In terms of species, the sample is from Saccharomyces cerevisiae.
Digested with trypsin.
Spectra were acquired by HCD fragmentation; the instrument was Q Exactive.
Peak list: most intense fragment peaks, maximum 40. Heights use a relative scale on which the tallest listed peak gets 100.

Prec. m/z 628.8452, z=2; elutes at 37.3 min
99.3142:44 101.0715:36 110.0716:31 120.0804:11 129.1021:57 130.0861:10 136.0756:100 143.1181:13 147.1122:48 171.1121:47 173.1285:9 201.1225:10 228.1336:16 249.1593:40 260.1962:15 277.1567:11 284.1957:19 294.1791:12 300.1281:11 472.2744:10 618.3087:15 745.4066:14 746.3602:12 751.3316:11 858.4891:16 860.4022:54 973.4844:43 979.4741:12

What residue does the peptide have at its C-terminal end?
K, lysine.

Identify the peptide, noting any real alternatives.
IGILNQDQDLK (prob. 99%)

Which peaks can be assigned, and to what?
101.07  immonium Q
129.10  y1-H2O
130.09  y1-NH3
143.12  a2
147.11  y1
171.11  b2
260.20  y2
284.20  b3
618.31  y5
746.36  y6
860.40  y7
973.48  y8
979.47  b9-H2O

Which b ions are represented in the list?
b2 and b3.

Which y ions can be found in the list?
y1, y2, y5, y6, y7 and y8.

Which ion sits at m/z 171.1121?
m/z 171.1121 is identified as b2, representing the first 2 residues (IG), charge 1+.

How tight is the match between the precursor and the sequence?
The theoretical m/z is 628.8459, which gives an error of -1.1 ppm.